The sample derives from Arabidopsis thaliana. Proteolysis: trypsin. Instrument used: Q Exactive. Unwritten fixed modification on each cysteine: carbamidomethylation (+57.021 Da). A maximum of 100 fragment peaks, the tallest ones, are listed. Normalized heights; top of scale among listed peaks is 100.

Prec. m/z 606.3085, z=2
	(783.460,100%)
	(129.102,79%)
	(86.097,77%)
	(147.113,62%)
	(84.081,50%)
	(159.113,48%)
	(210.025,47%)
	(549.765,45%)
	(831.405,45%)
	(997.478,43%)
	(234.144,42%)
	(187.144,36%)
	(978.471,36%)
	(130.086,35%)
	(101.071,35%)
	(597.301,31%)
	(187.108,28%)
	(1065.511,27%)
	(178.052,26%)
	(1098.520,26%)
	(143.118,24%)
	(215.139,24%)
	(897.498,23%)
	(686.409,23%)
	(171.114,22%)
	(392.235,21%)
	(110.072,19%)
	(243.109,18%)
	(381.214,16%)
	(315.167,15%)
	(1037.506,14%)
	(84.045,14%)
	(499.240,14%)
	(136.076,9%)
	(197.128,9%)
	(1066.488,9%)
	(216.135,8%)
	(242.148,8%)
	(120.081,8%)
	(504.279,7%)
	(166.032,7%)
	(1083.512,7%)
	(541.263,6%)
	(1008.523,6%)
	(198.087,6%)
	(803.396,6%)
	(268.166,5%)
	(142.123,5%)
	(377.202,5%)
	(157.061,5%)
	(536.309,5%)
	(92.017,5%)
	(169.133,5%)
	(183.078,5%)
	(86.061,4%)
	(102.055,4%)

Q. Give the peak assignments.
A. {"84.045": "imm E-H2O", "84.081": "imm K-NH3", "86.097": "imm L/I", "102.055": "imm E", "120.081": "imm F", "129.102": "y(1)-H2O+", "130.086": "y(1)-NH3+", "147.113": "y(1)+", "187.144": "a(2)+", "197.128": "b(2)-H2O+", "215.139": "b(2)+", "216.135": "y(2)-H2O+", "234.144": "y(2)+", "268.166": "b(3)-H2O+", "381.214": "y(3)+", "499.240": "y(8)++", "549.765": "y(9)++", "597.301": "p-H2O++", "831.405": "b(7)+", "978.471": "b(8)+", "997.478": "y(8)+", "1037.506": "a(9)+", "1065.511": "b(9)+", "1098.520": "y(9)+"}

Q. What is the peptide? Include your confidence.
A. LTAMREEFSK
Estimated probability: 0.99

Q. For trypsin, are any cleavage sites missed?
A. 1, C-terminal to R5.